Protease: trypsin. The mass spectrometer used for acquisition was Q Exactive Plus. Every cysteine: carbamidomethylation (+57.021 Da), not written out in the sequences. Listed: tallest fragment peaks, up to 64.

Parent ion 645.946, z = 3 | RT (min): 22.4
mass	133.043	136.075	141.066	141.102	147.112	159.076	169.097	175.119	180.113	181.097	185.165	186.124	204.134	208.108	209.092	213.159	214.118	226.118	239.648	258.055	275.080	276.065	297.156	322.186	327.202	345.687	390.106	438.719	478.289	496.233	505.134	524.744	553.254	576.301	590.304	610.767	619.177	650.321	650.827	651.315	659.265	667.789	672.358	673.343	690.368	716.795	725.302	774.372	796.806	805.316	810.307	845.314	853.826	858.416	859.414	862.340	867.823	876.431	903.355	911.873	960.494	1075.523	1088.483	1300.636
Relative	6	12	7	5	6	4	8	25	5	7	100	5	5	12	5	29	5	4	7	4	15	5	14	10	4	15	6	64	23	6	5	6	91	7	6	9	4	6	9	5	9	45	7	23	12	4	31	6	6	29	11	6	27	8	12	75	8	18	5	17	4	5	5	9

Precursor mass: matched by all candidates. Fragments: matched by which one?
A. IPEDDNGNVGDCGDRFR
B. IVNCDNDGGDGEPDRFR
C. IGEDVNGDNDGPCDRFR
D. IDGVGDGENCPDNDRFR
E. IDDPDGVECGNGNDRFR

B
b and y ion matches: 6 for A, 19 for B, 6 for C, 6 for D and 6 for E.

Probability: 99%
What each peak is:
185.165 a2
553.254 y10++
862.340 y15++
438.719 y7++
667.789 y12++
725.302 y13++
213.159 b2
805.316 y14++
853.826 y15-NH3++
175.119 y1
478.289 y3
673.343 y5-NH3
876.431 y7
911.873 y16++
345.687 y5++
275.080 int. NC
690.368 y5
322.186 y2
610.767 y11++
858.416 y7-H2O
239.648 y3++
672.358 y5-H2O
390.106 int. NCD
796.806 y14-NH3++
496.233 y8++
524.744 y9++
133.043 imm C(cam)
186.124 int. VN-CO
214.118 int. VN
903.355 y16-NH3++
1088.483 y10-NH3
276.065 int. CD
505.134 int. CDND
716.795 y13-NH3++
327.202 b3